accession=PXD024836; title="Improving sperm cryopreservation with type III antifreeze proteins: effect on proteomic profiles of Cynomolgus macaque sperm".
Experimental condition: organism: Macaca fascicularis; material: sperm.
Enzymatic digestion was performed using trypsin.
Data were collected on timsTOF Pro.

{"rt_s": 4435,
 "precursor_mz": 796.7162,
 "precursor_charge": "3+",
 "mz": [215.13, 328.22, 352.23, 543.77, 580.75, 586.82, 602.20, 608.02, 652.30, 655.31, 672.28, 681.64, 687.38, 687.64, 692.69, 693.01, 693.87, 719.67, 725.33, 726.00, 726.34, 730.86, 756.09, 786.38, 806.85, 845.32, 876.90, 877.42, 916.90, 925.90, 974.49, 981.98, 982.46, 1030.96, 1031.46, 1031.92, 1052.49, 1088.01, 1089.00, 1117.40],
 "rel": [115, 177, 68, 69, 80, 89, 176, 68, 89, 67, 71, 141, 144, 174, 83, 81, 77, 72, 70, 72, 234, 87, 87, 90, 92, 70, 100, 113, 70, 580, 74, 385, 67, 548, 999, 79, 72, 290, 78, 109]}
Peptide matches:
- TLLPIPEHLGSLDGTLES[Phospho]MER	medium
Observed mass: 2387.127 Da
Peak labels:
215.13	b2
328.22	b3
602.20	y4
687.38	int PIPEHL
693.87	b13^2
876.90	y16-H3PO4^2
916.90	y16-H2O^2
925.90	y16^2
981.98	y18-H3PO4^2
1030.96	y18^2
1031.46	y18^2+i
1117.40	y9